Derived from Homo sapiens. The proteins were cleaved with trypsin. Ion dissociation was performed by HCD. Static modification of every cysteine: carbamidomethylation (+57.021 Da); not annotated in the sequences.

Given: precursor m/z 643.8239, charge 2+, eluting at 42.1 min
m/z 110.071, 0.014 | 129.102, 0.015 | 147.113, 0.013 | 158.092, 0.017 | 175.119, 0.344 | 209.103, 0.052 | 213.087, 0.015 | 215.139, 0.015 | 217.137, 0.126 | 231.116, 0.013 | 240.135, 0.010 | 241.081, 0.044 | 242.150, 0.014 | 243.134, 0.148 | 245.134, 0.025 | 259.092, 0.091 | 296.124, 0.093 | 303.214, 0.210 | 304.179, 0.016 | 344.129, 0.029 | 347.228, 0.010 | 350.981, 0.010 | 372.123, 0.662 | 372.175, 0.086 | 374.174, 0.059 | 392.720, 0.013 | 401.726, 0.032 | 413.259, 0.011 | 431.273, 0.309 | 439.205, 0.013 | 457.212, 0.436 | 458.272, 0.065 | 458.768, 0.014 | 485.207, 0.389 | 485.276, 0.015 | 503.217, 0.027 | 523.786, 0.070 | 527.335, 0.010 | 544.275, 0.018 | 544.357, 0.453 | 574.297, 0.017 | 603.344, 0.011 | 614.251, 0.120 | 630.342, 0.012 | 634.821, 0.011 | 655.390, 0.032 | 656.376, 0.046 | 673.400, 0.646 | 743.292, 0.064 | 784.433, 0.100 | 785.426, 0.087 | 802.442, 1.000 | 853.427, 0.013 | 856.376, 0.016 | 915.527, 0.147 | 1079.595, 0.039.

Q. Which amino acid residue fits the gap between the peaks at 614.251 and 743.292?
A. Gap of 129.041 observed, consistent with residue mass 129.043 for glutamate (E).

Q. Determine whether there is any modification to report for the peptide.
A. Yes, the following: cyclisation to pyroglutamate on the N-terminus.

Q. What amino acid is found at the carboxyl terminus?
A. Arginine [R].

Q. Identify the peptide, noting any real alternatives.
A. {"(pyro)-QEMIEELQKR": "99%"}

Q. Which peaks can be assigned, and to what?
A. 175.12 = y1; 303.21 = y2; 431.27 = y3; 544.36 = y4; 673.40 = y5; 802.44 = y6; 401.73 = y6^2; 915.53 = y7; 458.27 = y7^2; 523.79 = y8^2; 241.08 = b2; 372.12 = b3; 485.21 = b4; 614.25 = b5; 743.29 = b6; 856.38 = b7; 158.09 = y1-NH3; 413.26 = y3-H2O; 527.34 = y4-NH3; 655.39 = y5-H2O; 656.38 = y5-NH3; 784.43 = y6-H2O; 392.72 = y6-H2O^2; 213.09 = a2; 344.13 = a3; 457.21 = a4; 634.82 = prec-H2O^2; 215.14 = IE-CO internal; 217.14 = MI-CO internal; 242.15 = LQ internal; 243.13 = IE internal; 245.13 = MI internal; 259.09 = EE internal; 372.18 = IEE internal; 374.17 = EMI internal; 503.22 = EMIE internal